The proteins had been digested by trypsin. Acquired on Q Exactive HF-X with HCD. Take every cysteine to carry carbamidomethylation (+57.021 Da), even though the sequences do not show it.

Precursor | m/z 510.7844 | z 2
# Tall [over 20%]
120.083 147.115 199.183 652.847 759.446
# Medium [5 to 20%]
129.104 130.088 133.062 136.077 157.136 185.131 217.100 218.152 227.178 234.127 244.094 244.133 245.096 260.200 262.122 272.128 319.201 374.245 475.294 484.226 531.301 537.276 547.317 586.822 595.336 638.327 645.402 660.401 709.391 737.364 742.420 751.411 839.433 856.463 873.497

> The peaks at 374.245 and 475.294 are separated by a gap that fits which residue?
Subtraction gives 101.049, which matches the residue mass of threonine (T) (101.048).

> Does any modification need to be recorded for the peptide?
No modifications to list.

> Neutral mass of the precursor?
M = (m/z − 1.00728) × 2 = 1019.554 Da.

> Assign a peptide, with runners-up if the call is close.
FNNGLTNLK (near certain, 99%)

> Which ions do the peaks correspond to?
ion	m/z
Imm-F	120.083
y1-H2O	129.104
y1-NH3	130.088
y1	147.115
a2	234.127
b2-NH3	245.096
y2	260.200
b2	262.122
y3	374.245
y4	475.294
y6	645.402
y7-NH3	742.420
y7	759.446
y8-NH3	856.463
y8	873.497
Another precursor seems to contribute: DGVLTASMTK (2+), giving b3 272.128, y5 537.276, y6 638.327, y7 751.411